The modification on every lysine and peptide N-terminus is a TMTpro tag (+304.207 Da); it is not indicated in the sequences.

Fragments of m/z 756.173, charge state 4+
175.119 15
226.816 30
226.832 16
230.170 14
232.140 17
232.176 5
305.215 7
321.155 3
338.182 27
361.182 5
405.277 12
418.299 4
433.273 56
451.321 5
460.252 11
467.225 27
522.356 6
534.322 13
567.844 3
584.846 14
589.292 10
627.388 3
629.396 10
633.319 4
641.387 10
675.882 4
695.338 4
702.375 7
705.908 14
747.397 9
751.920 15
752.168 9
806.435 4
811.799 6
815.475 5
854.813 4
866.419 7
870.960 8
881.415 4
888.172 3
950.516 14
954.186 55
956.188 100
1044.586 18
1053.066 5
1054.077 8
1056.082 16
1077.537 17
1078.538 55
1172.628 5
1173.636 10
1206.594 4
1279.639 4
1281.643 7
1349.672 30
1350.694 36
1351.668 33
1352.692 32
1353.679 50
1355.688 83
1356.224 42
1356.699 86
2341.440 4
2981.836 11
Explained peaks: y1 +R (175.12), y2 +G (232.14), y3 +E (361.18), y4 +V (460.25), y5 +E (589.29), y6 +L (702.38), y7^2 +K (567.84), y9^2 +SE (675.88), y11^2 +NF (806.44), y12^2 +E (870.96), b4^2 (534.32), b5^2 +T (584.85), b6^2 +L (641.39), b7^2 +E (705.91), b13^3 (811.80), b14^3 +E (854.81), parent-NH3^4 (751.92), tag ion (305.22), parent-NH3^4 isotope (752.17)
Best match: KNSETLENFSEKLEVEGR (confident, 99%)
Modified residues: only the fixed ones | Calculated monoisotopic mass: 3020.6600 Da | Share of listed intensity explained: 15% | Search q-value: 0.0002 | Residues whose order the peaks leave open: K1-E4, N8-F9, S10-E11

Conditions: Digestion of the proteins employed trypsin. Tandem mass spectra were obtained on Orbitrap Fusion Lumos.